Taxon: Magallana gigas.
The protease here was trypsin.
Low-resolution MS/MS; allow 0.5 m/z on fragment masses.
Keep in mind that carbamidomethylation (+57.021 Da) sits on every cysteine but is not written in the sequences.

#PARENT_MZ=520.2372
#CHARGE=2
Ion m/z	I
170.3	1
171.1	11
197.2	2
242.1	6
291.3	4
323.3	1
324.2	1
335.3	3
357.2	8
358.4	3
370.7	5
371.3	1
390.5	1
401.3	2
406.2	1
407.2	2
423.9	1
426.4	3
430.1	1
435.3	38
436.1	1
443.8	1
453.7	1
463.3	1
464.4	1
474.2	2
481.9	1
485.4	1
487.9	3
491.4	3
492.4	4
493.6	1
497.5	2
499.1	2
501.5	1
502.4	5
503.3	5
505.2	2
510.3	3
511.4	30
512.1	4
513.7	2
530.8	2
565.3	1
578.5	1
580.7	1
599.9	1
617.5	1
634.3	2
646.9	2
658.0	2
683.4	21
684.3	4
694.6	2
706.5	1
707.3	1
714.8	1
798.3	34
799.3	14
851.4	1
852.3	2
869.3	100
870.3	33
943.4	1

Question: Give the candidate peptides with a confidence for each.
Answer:
#1 GIADYNDGSK | 0.99

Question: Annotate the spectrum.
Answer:
y8: 869.3
y8++: 435.3
y7: 798.3
y8 isotope: 870.3
precursor-H2O++: 511.4
y6: 683.4
y7 isotope: 799.3
b2: 171.1
b4: 357.2
b3: 242.1
y6 isotope: 684.3
y3: 291.3
y8-H2O++: 426.4

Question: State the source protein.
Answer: Uncharacterized protein (CGI_10028468, K1S2Y0), residues 575 to 584 (other genes whose proteins hold it: 2).

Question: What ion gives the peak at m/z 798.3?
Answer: The annotation at m/z 798.3 is y7, which stands for the last 7 residues (DYNDGSK), charge 1+.